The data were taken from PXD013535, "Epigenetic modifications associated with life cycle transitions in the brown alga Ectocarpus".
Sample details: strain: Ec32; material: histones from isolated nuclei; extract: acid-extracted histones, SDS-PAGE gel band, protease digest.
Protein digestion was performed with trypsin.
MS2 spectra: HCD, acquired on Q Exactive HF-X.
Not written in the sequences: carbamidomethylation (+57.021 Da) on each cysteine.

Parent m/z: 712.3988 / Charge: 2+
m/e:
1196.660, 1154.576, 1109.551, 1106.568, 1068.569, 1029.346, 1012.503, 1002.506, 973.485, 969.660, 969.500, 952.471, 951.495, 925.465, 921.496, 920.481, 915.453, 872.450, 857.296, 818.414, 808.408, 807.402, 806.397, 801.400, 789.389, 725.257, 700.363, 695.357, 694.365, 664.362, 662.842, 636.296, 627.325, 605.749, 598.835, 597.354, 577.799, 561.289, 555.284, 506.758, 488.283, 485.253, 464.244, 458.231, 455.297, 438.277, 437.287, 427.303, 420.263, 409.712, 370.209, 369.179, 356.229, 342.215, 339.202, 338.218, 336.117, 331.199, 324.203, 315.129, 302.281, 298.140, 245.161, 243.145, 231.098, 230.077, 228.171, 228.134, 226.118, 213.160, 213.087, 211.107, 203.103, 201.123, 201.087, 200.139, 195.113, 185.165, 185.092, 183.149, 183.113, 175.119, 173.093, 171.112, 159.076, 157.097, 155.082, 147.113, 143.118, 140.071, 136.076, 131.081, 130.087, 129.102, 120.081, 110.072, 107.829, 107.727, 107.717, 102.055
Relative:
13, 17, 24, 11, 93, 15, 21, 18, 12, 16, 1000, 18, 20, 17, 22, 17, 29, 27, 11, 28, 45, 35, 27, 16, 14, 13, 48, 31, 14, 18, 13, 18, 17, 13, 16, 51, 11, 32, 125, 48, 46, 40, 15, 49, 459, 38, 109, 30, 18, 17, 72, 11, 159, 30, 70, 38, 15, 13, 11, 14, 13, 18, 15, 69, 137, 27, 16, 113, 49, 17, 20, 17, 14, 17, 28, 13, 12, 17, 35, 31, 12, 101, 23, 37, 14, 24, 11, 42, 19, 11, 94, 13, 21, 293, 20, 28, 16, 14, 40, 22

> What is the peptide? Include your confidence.
* INKVPATPDEALR - high, 99%

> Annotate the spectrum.
immonium E (102.055) | AT-H2O internal (155.082) | AT internal (173.093) | y1 (175.119) | PD-CO internal (185.092) | a2 (200.139) | EA internal (201.087) | b2-NH3 (211.107) | PD internal (213.087) | b2 (228.134) | KV internal (228.171) | NK internal (243.145) | b3-H2O (338.218) | b3-NH3 (339.202) | y3-NH3 (342.215) | b3 (356.229) | a4 (427.303) | b4-H2O (437.287) | b4 (455.297) | y9 2+ (485.253) | y4 (488.283) | y11 2+ (598.835) | y6 (700.363) | y8 (872.450) | y9-H2O (951.495) | y9-NH3 (952.471) | y9 (969.500) | y10 (1068.569) | y11 (1196.660)

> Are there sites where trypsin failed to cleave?
1, located after K3.